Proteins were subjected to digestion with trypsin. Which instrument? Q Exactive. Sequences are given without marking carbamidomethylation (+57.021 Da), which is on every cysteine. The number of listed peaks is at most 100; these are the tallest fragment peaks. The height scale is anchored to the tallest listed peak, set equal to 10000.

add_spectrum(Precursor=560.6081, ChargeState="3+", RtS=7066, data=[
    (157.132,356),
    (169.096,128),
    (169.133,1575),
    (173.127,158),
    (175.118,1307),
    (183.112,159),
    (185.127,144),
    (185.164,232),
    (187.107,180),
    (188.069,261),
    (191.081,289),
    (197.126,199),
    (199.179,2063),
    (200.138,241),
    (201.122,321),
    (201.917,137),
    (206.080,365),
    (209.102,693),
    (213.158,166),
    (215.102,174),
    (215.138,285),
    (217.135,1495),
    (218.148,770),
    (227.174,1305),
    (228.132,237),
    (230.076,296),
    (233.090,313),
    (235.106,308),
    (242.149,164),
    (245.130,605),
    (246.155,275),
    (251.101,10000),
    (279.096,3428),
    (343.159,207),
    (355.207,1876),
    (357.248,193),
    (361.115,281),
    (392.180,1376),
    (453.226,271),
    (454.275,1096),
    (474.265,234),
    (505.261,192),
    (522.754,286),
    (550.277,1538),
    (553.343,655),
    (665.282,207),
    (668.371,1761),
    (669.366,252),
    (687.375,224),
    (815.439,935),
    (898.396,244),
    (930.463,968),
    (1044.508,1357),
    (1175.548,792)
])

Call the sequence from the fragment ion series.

At charge 3+, a precursor m/z of 560.6081 gives a neutral mass of 1678.802 Da.

y series, read from the C-terminus, beginning at water plus a proton (19.018):
y2 218.148: +199.130 = a gap that fits A + K (order open)
y3 355.207: +137.059 = H
y4 454.275: +99.068 = V
y5 553.343: +99.068 = V
y6 668.371: +115.028 = D
y7 815.439: +147.068 = F
y8 930.463: +115.024 = D
y9 1044.508: +114.045 = N
y10 1175.548: +131.040 = M
MH+ minus the last y ion: 504.26 = a stretch of undetermined residues

The b series is read from the N-terminus and starts from a proton (1.007):
b2 279.096: +278.089 = a gap that fits D + Y, or M + M(+15.99) (order open)
b3 392.180: +113.084 = L/I
b4 505.261: +113.081 = L/I

Sequence with mass gaps: {278.089}LLMNDFDVVH{199.130}. I and L are not distinguished.

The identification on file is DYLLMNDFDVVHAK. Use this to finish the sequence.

DY accounts for the 278.089 gap (calc. 278.090).
AK accounts for the 199.130 gap (calc. 199.132).
Peptide mass: 1678.802 Da (calculated).

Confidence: secure, 99%
Assigned peaks: DV-CO internal (187.107), LL-CO internal (199.179), y2-H2O (200.138), y2-NH3 (201.122), HA internal (209.102), DV internal (215.102), LM-CO internal (217.135), y2 (218.148), LL internal (227.174), ND internal (230.076), LM internal (245.130), a2 (251.101), b2 (279.096), y3 (355.207), MND internal (361.115), b3 (392.180), y4 (454.275), b4 (505.261), y9++ (522.754), y5 (553.343), y6 (668.371), y7 (815.439), y8 (930.463), y9 (1044.508), y10 (1175.548)